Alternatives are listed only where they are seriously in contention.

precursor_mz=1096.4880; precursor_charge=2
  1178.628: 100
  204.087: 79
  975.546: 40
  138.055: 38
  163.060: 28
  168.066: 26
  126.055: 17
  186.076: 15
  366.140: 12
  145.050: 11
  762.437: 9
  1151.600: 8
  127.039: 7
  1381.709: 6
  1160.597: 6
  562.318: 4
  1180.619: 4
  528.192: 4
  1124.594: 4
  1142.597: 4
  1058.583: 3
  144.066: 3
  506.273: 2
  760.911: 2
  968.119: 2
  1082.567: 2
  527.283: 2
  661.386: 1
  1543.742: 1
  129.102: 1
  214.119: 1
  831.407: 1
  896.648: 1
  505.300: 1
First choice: N(HexNAc2Hex5)VTVGSATVK [0.90]
Mass error: -0.5 ppm | Backbone bonds with an ion: 4 of 9 | Residues the ladder does not order: N1-V2, S6-K10
Peak assignments:
Y1: 1178.628
ox HexNAc: 204.087
Y0: 975.546
ox HexNAc fragment: 138.055
ox HexNAc-2H2O: 168.066
ox HexNAc-H2O: 186.076
ox HexHexNAc: 366.140
y8: 762.437
Y2: 1381.709
y6: 562.318
ox Hex2HexNAc: 528.192
ox HexNAc fragment: 144.066
y7: 661.386
Y3: 1543.742
y1-H2O: 129.102
b2: 214.119
y5: 505.300

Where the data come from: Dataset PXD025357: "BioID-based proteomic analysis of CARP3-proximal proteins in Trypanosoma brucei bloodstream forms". Sample species: Trypanosoma brucei. BioID streptavidin enrichment; short SDS-PAGE single band, reduction, alkylation, in-gel trypsin digest; nanoLC C18 108 min gradient on Q Exactive, positive mode, top-12 data-dependent HCD. Sample conditions: material: cells; time: bloodstream form. Digested with trypsin. Source instrument: Q Exactive. These are deconvoluted peaks, so an ion of higher charge, the precursor included, can appear at its 1+ m/z.